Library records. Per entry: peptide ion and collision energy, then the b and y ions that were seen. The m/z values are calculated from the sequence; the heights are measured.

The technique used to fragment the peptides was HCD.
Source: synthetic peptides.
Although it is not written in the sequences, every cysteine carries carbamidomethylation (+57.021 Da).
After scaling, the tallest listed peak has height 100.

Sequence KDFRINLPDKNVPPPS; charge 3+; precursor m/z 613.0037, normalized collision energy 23
720.902: 100 [b12 2+]
397.208: 92 [y4]
300.155: 55 [y3]
769.428: 48 [b13 2+]
203.103: 40 [y2]
817.954: 22 [b14 2+]
444.259: 22 [b7 2+]
854.954: 21 [y15 2+]
475.751: 13 [y9 2+]
797.441: 11 [y14 2+]
950.494: 10 [y9]
671.367: 9 [b11 2+]
887.510: 7 [b7]
532.293: 7 [y10 2+]
614.346: 4 [b10 2+]
387.716: 3 [b6 2+]
550.298: 3 [b9 2+]
244.129: 3 [b2]
492.785: 3 [b8 2+]
774.426: 2 [b6]
738.414: 1 [y7]
853.441: 1 [y8]
547.299: 1 [b4]
106.050: 1 [y1]

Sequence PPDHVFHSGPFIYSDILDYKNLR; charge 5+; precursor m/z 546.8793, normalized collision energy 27
609.788: 100 [b11 2+]
618.833: 83 [y10 2+]
700.364: 70 [y11 2+]
666.330: 44 [b12 2+]
575.317: 23 [y9 2+]
487.728: 19 [b9 2+]
517.803: 16 [y8 2+]
808.431: 16 [y6]
536.254: 13 [b10 2+]
461.261: 12 [y7 2+]
347.206: 11 [y5 2+]
921.515: 11 [y7]
467.245: 10 [y11 3+]
693.404: 9 [y5]
756.906: 5 [y12 2+]
402.246: 4 [y3]
530.341: 4 [y4]
406.861: 3 [b11 3+]
459.217: 3 [b8 2+]
404.719: 3 [y6 2+]
634.332: 2 [y16 3+]
310.140: 2 [b3]
325.487: 2 [b9 3+]
415.701: 1 [b7 2+]
224.103: 1 [b4 2+]

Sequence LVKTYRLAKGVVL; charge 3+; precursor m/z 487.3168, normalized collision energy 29
624.395: 100 [y11 2+]
615.390: 30 [b11 2+]
673.930: 28 [y12 2+]
213.160: 24 [b2]
560.348: 21 [y10 2+]
132.102: 19 [y1]
231.170: 17 [y2]
509.824: 13 [y9 2+]
565.856: 12 [b10 2+]
664.924: 11 [b12 2+]
537.345: 5 [b9 2+]
1018.641: 2 [y9]
428.292: 2 [y8 2+]
381.237: 2 [b6 2+]
1119.688: 2 [y10]
442.302: 2 [b4]
341.255: 1 [b3]
515.355: 1 [y5]
473.298: 1 [b8 2+]
945.588: 1 [b8]
586.392: 1 [y6]
699.476: 1 [y7]
1130.704: 1 [b10]
1073.683: 1 [b9]
387.260: 1 [y4]
437.779: 1 [b7 2+]

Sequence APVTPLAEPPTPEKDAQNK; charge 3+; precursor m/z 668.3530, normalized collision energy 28
817.923: 100 [y15 2+]
612.815: 52 [y11 2+]
369.213: 36 [b4]
868.447: 32 [y16 2+]
1224.622: 23 [y11]
169.097: 22 [b2]
268.166: 18 [b3]
929.469: 14 [y8]
465.238: 13 [y8 2+]
779.430: 12 [b8]
917.981: 11 [y17 2+]
712.854: 10 [y13 2+]
460.251: 6 [y4]
769.396: 6 [y14 2+]
1127.569: 5 [y10]
261.156: 4 [y2]
677.336: 3 [y12 2+]
703.373: 3 [y6]
650.387: 2 [b7]
575.278: 2 [y5]
1030.516: 2 [y9]
832.416: 2 [y7]
1074.583: 2 [b11]
147.113: 2 [y1]
966.507: 1 [y18 2+]
1353.664: 1 [y12]
564.288: 1 [y10 2+]
1424.702: 1 [y13]
876.483: 1 [b9]
389.214: 1 [y3]
772.404: 1 [b15 2+]

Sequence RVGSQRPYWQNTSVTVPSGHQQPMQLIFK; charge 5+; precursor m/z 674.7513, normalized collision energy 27
755.895: 100 [y13 2+]
780.887: 22 [b13 2+]
855.953: 21 [y15 2+]
686.847: 18 [b11 2+]
629.826: 17 [b10 2+]
830.421: 14 [b14 2+]
805.430: 12 [y14 2+]
147.113: 12 [y1]
504.266: 12 [y13 3+]
294.181: 11 [y2]
565.796: 11 [b9 2+]
737.371: 10 [b12 2+]
880.945: 10 [b15 2+]
491.916: 7 [b12 3+]
587.632: 7 [b15 3+]
905.488: 7 [y16 2+]
663.853: 7 [y11 2+]
747.388: 6 [y20 3+]
707.369: 6 [y12 2+]
930.479: 6 [b16 2+]
472.757: 5 [b8 2+]
949.004: 5 [y17 2+]
864.434: 5 [b23 3+]
809.414: 4 [y21 3+]
407.265: 4 [y3]
458.234: 2 [b11 3+]
342.699: 2 [b6 2+]

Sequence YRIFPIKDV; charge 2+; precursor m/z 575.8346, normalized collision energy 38
580.324: 100 [b4]
790.461: 53 [b6]
320.172: 21 [b2]
517.295: 18 [b8 2+]
361.208: 17 [y3]
433.256: 17 [b3]
677.377: 17 [b5]
918.556: 15 [b7]
339.192: 11 [b5 2+]
233.113: 10 [y2]
118.086: 6 [y1]
290.666: 3 [b4 2+]
571.345: 3 [y5]
1033.583: 3 [b8]

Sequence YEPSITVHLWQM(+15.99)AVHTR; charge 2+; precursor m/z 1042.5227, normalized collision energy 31
896.470: 100 [y15 2+]
1294.647: 40 [y10]
1044.504: 35 [y8]
1157.588: 24 [y9]
293.113: 18 [b2]
413.226: 18 [y3]
1494.763: 16 [y12]
927.457: 14 [b8]
1040.541: 14 [b9]
647.827: 13 [y10 2+]
858.425: 13 [y7]
747.885: 12 [y12 2+]
175.119: 11 [y1]
1393.716: 11 [y11]
583.331: 8 [y5]
276.167: 8 [y2]
512.294: 7 [y4]
1226.620: 7 [b10]
730.366: 6 [y6]
804.427: 6 [y13 2+]
697.362: 6 [y11 2+]
691.330: 6 [b6]
1791.932: 4 [y15]
790.398: 4 [b7]
477.198: 4 [b4]
590.282: 4 [b5]
1354.679: 3 [b11]
960.991: 3 [y16 2+]
390.166: 2 [b3]

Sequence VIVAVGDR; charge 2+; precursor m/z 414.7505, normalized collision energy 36
616.341: 100 [y6]
517.273: 59 [y5]
175.119: 52 [y1]
213.160: 42 [b2]
446.236: 27 [y4]
347.167: 14 [y3]
729.425: 8 [y7]
312.228: 4 [b3]
290.146: 2 [y2]
383.265: 1 [b4]

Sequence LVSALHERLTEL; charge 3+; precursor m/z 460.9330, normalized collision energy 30
584.820: 100 [y10 2+]
449.243: 45 [y7 2+]
634.354: 38 [y11 2+]
897.479: 29 [y7]
760.420: 25 [y6]
505.785: 23 [y8 2+]
213.160: 15 [b2]
132.102: 14 [y1]
625.349: 10 [b11 2+]
541.304: 9 [y9 2+]
631.377: 8 [y5]
1010.563: 7 [y8]
371.229: 3 [b4]
1081.600: 2 [y9]
300.192: 2 [b3]
362.192: 2 [y3]
453.761: 2 [b8 2+]
261.145: 2 [y2]
1168.632: 1 [y10]
906.516: 1 [b8]
375.711: 1 [b7 2+]
560.827: 1 [b10 2+]
475.276: 1 [y4]
750.414: 1 [b7]

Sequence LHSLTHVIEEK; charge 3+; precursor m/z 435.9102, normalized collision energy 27
528.290: 100 [y9 2+]
251.150: 55 [b2]
518.282: 38 [y4]
596.820: 37 [y10 2+]
345.190: 37 [b6 2+]
276.155: 29 [y2]
617.350: 27 [y5]
394.724: 23 [b7 2+]
515.788: 20 [b9 2+]
147.113: 18 [y1]
428.232: 16 [y7 2+]
377.708: 12 [y6 2+]
580.309: 12 [b10 2+]
338.182: 11 [b3]
689.373: 9 [b6]
405.198: 8 [y3]
451.266: 8 [b4]
552.314: 7 [b5]
855.457: 7 [y7]
484.774: 7 [y8 2+]
754.409: 5 [y6]
788.441: 4 [b7]
309.179: 3 [y5 2+]

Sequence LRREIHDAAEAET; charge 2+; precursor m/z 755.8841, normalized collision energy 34
460.757: 100 [b7 2+]
596.315: 42 [b10 2+]
696.355: 28 [b12 2+]
631.834: 12 [b11 2+]
531.794: 10 [b9 2+]
496.275: 10 [b8 2+]
403.243: 9 [b6 2+]
426.294: 7 [b3]
920.506: 5 [b7]
805.479: 3 [b6]
699.342: 2 [y12 2+]
270.192: 2 [b2]
1241.576: 2 [y11]
555.336: 2 [b4]
668.420: 2 [b5]
843.348: 2 [y8]
120.066: 1 [y1]
956.432: 1 [y9]
591.262: 1 [y6]
249.108: 1 [y2]

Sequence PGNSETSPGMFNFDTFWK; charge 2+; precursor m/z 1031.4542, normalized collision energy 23
673.279: 100 [b7]
1389.630: 100 [y11]
586.247: 39 [b6]
581.308: 38 [y4]
485.199: 38 [b5]
957.446: 30 [y7]
333.192: 27 [y2]
1104.515: 25 [y8]
1105.462: 25 [b11]
958.393: 24 [b10]
1476.662: 24 [y12]
1577.709: 16 [y13]
356.156: 16 [b4]
1481.600: 15 [b14]
696.335: 15 [y5]
480.261: 8 [y3]
147.113: 7 [y1]
269.124: 7 [b3]
954.417: 7 [y16 2+]